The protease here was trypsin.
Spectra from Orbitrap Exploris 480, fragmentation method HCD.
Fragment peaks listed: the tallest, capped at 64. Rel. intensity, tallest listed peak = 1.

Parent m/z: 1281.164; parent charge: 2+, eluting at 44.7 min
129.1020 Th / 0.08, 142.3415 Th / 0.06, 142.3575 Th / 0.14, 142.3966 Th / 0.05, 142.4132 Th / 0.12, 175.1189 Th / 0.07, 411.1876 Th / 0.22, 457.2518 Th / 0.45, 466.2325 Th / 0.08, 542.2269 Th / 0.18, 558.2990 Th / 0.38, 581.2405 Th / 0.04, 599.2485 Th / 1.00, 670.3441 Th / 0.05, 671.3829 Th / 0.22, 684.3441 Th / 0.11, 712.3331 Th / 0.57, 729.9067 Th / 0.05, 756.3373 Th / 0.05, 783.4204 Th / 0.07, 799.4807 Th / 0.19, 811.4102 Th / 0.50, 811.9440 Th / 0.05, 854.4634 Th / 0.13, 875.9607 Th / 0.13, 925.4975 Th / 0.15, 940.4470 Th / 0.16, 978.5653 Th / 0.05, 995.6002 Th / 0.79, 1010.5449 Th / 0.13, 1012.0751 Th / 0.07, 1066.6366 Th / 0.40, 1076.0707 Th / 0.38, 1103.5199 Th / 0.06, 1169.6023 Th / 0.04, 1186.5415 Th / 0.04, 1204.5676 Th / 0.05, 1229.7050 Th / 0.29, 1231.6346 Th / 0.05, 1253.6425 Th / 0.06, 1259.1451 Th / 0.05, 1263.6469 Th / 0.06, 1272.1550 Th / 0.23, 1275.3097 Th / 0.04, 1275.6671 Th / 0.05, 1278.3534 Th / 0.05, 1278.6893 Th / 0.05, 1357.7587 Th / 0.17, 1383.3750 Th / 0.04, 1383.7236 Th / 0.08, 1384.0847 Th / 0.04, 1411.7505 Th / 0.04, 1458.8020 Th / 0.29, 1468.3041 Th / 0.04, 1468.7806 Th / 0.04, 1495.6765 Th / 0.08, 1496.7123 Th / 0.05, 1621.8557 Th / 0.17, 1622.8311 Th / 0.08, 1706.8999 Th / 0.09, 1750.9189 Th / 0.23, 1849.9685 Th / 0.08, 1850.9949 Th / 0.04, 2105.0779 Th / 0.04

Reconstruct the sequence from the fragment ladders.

Precursor (2+) at m/z 1281.164: neutral mass 2560.313 Da.

y ions, from the C-terminus, starting at water plus a proton (19.018):
y1 175.1189: +156.1011 = R
y 457.2518: +282.1329 = a gap, left open
y 558.2990: +101.0472 = T
y 671.3829: +113.0839 = L/I
y 799.4807: +128.0978 = K
y 995.6002: +196.1195 = possibly P + V (order not shown)
y 1066.6366: +71.0364 = A
y 1229.7050: +163.0684 = Y
y 1357.7587: +128.0537 = Q
y 1458.8020: +101.0433 = T
y 1621.8557: +163.0537 = Y
y 1849.9685: +228.1128 = possibly D + L/I, or E + V, or M + P (order not shown)
Difference between MH+ and the last y ion: 711.35 = a gap, left open

The b ladder begins at 1.007 (a proton) and is read from the N-terminus:
b 411.1876: +410.1803 = a gap, left open
b 542.2269: +131.0393 = M
b 599.2485: +57.0216 = G
b 712.3331: +113.0846 = L/I
b 811.4102: +99.0771 = V
b 940.4470: +129.0368 = E
b 1103.5199: +163.0729 = Y
b 1204.5676: +101.0477 = T
b 1495.6765: +291.1089 = possibly Q + Y (order not shown)
b 2105.0779: +609.4014 = a gap, left open

These steps get as far as {410.1803}MGLVEYTQYA{196.1195}KLT{282.1329}R, leaving the gaps open. L is written for L/I.

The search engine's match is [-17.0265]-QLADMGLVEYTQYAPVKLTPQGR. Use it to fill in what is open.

[-17.0265]-QLAD accounts for the 410.1803 gap (calc. 410.180).
PV accounts for the 196.1195 gap (calc. 196.121).
PQG accounts for the 282.1329 gap (calc. 282.133).
The peptide's calculated mass is 2560.300 Da.

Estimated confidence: 99%
What each peak is: 599.2485: b6 | 995.6002: y9 | 712.3331: b7 | 811.4102: b8 | 457.2518: y4 | 1066.6366: y10 | 1076.0707: y19++ | 558.2990: y5 | 1229.7050: y11 | 1458.8020: y13 | 1750.9189: y15 | 1272.1550: p-H2O++ | 671.3829: y6 | 411.1876: b4 | 799.4807: y7 | 542.2269: b5 | 1621.8557: y14 | 1357.7587: y12 | 940.4470: b9 | 925.4975: y16++ | 875.9607: y15++ | 1010.5449: y18++ | 1495.6765: b13 | 1849.9685: y16 | 175.1189: y1 | 1103.5199: b10 | 1204.5676: b11 | 729.9067: y13++ | 978.5653: y9-NH3 | 581.2405: b6-H2O | 2105.0779: b19 | 1186.5415: b11-H2O